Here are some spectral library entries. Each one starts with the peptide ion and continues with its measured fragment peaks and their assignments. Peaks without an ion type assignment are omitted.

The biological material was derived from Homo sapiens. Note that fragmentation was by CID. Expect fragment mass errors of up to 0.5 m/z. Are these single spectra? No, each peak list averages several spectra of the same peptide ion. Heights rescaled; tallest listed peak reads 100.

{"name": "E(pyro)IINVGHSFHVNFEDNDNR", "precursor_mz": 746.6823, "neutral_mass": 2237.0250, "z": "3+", "mz_values": [289.2,518.2,551.2,558.8,630.4,633.1,665.4,730.0,739.1,762.1,816.0,844.5,860.9,894.0,951.0,975.4,1023.1], "intensity_values": [17,16,14,26,8,7,17,31,100,7,10,62,20,9,11,57,20], "ion": ["y2","y4","b5","b10++","y10++","y5","b12++","b13-H2O++","b13++","y6","y13++","y14++","b15++","y15++","y16++","b17++","y8 or b18-H2O++"]}
Estimated confidence: near certain

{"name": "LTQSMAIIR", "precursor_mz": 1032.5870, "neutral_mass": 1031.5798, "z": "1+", "mz_values": [614.3,615.2,632.3,727.4,745.4,1014.6], "intensity_values": [22,9,11,22,8,100], "ion": ["b6-H2O","b6-H2O iso1","b6","b7-H2O","b7","precursor-H2O"]}
Estimated confidence: near certain

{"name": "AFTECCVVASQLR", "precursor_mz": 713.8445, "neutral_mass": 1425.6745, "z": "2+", "mz_values": [288.3,416.3,431.2,503.4,504.5,556.4,574.5,575.5,655.2,673.5,674.5,736.3,754.3,772.6,835.4,853.3,854.4,875.7,906.3,907.2,924.5,1011.3], "intensity_values": [23,28,9,100,16,6,77,15,9,45,12,12,12,11,21,22,7,12,22,14,45,17], "ion": ["y2","y3","b4-H2O","y4","y4 iso1","y5-H2O","y5","y5 iso1","b6","y6","y6 iso1","b7-H2O","b7","y7","b8-H2O","b8","b8 iso1","y8","b9-H2O","b9-H2O iso1","b9","b10"]}
Estimated confidence: near certain

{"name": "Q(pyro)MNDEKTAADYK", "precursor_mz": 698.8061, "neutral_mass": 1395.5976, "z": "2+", "mz_values": [310.2,357.1,408.3,425.3,472.2,473.2,496.4,567.4,650.4,668.4,669.5,689.9,796.5,830.3,901.3,925.5,926.4,1069.5,1070.4,1087.3,1088.3,1233.5,1268.6], "intensity_values": [51,6,5,10,19,4,8,8,11,19,8,40,9,13,4,22,11,9,11,100,43,4,5], "ion": ["y2","b3","y3-NH3","y3","b4","b4 iso1","y4","y5","y6-H2O","y6","y6 iso1","precursor-H2O++","y7","b7","b8","y8","y8 iso1","b10-H2O","b10-NH3","b10","b10 iso1","b11-NH3","y11-NH3"]}
Estimated confidence: near certain